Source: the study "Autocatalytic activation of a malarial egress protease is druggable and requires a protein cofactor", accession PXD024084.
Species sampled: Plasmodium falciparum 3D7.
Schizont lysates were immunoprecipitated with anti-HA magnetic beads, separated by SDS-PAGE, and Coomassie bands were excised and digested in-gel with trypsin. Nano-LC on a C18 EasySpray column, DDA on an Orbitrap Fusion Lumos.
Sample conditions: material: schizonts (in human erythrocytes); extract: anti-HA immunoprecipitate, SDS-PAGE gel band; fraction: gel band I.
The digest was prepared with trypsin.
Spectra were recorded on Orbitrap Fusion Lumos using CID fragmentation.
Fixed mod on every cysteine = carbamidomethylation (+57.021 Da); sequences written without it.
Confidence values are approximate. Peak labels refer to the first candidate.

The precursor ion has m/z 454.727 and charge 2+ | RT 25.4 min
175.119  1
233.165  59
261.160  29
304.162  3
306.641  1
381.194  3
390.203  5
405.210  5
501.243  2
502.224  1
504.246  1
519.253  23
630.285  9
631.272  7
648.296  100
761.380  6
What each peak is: 175.119 y1 +R; 304.162 y2 +E; 405.210 y3 +T; 519.253 y4 +N; 648.296 y5 +E; 761.380 y6 +L; 381.194 y6(2+); 261.160 b2 +FL; 390.203 b3 +E; 504.246 b4 +N; 501.243 y4-H2O; 502.224 y4-NH3; 630.285 y5-H2O; 631.272 y5-NH3; 233.165 a2
Peptide call: FLENTER (prob. 99%)
Molecular formula: C39H61N11O14; Calculated monoisotopic mass: 907.4399 Da; Neutral mass: 907.439 Da; Termini: one end was not made by the enzyme